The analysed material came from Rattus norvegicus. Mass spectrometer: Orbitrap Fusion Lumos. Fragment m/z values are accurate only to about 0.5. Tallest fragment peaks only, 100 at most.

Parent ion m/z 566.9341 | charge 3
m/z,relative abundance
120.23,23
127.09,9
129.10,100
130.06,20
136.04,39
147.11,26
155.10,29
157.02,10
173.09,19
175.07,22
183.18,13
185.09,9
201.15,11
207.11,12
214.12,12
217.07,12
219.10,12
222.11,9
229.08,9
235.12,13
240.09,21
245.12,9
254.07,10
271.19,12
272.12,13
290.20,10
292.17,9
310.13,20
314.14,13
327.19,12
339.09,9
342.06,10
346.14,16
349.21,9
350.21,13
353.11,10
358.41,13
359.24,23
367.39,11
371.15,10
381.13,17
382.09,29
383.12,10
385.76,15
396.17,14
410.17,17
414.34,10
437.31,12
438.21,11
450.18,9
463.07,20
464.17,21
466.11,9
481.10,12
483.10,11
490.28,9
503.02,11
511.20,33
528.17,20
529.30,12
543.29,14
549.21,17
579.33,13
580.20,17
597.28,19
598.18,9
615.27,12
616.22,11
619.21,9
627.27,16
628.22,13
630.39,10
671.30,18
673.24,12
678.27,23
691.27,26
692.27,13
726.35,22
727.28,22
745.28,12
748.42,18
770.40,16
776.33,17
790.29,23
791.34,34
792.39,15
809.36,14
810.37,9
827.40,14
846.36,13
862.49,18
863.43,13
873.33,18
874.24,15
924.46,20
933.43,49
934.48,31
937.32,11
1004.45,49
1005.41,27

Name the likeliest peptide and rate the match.
EKGVNSFM[+15.9949]VYM[+15.9949]AYK, probability 0.95

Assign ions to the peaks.
147.11	y1
310.13	y2
381.13	y3
528.17	y4
691.27	y5
790.29	y6
937.32	y7
615.27	b6
129.10	y1-H2O
673.24	y5-H2O
240.09	b2-H2O
597.28	b6-H2O
511.20	b5-NH3 or y4-NH3
136.04	imm Y
692.27	y5 isotope

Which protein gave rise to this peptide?
Dihydropyrimidinase-related protein 3 (Dpysl3, Q62952), residues 158 to 171.